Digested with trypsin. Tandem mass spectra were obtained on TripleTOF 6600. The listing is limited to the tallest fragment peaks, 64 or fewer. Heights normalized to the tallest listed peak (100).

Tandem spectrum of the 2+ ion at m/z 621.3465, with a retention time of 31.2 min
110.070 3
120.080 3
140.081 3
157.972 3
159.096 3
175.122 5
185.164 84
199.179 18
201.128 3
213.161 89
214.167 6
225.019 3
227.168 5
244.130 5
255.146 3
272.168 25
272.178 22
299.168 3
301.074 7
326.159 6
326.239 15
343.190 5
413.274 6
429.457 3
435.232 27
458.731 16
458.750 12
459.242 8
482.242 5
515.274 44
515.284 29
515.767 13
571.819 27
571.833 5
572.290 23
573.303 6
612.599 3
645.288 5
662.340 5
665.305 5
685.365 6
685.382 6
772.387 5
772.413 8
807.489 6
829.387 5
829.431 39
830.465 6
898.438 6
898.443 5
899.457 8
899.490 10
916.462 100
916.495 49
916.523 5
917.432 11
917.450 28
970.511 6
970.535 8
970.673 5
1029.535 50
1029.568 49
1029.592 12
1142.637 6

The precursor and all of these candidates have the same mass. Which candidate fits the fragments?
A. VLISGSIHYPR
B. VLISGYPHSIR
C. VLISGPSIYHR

A, i.e. VLISGSIHYPR.

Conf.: 90%
Ions assigned: 110.070 is imm H, 175.122 is y1, 185.164 is a2, 213.161 is b2, 214.167 is b2 M+1, 255.146 is y2-NH3, 272.168 is y2, 326.239 is b3, 343.190 is y5^2+, 413.274 is b4, 435.232 is y3, 458.731 is y8^2+, 515.274 is y9^2+, 515.767 is y9^2+ M+1, 571.819 is y10^2+, 572.290 is y4, 573.303 is y4 M+1, 685.382 is y5, 772.413 is y6, 807.489 is b8, 829.431 is y7, 898.443 is y8-H2O, 899.457 is y8-NH3, 916.462 is y8, 970.535 is b9, 1029.535 is y9, 1142.637 is y10